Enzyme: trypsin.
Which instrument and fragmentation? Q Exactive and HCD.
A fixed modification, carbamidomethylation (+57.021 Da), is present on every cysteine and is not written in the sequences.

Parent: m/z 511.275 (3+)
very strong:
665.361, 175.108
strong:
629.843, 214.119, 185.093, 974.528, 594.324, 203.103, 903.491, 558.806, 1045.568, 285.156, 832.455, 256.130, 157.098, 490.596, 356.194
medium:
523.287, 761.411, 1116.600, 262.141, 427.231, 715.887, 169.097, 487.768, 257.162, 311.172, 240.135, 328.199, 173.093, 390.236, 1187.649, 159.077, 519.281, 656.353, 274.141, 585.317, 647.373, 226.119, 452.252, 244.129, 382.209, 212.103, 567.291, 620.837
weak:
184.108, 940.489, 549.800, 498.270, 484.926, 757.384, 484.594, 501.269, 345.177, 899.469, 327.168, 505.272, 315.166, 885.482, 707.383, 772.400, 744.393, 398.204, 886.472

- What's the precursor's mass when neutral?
  1530.803 Da [(m/z − 1.00728) × 3].

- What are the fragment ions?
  {"262.141": "y2 +DK", "390.236": "y3 +K", "519.281": "y4 +E", "647.373": "y5 +K", "761.411": "y6 +N", "832.455": "y7 +A", "903.491": "y8 +A", "452.252": "y8^2+", "974.528": "y9 +A", "487.768": "y9^2+", "1045.568": "y10 +A", "523.287": "y10^2+", "1116.600": "y11 +A", "558.806": "y11^2+", "1187.649": "y12 +A", "594.324": "y12^2+", "629.843": "y13^2+ +A", "665.361": "y14^2+ +A", "715.887": "y15^2+ +T", "203.103": "b2 +TT", "274.141": "b3 +A", "345.177": "b4 +A", "244.129": "y2-H2O", "501.269": "y4-H2O", "744.393": "y6-NH3", "885.482": "y8-H2O", "886.472": "y8-NH3", "549.800": "y11-H2O^2+", "585.317": "y12-H2O^2+", "620.837": "y13-H2O^2+", "656.353": "y14-H2O^2+", "185.093": "b2-H2O", "256.130": "b3-H2O", "327.168": "b4-H2O", "398.204": "b5-H2O", "498.270": "b12-H2O^2+", "175.108": "a2", "505.272": "prec-H2O^3+", "173.093": "int(TA)", "214.119": "int(AAA)", "285.156": "int(AAAA)", "315.166": "int(TAAA)"}

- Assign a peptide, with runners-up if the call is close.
  TTAAAAAAAANKEKDK (prob. 99%)

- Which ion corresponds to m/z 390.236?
  m/z 390.236 is due to y3, that is, the last 3 residues (KDK), charge 1+.

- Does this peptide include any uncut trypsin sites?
  2 altogether: after K12 and K14.

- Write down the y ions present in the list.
  y2, y3, y4, y5, y6, y7, y8, y9, y10, y11, y12, y13, y14 and y15.

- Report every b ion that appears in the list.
  b2, b3 and b4.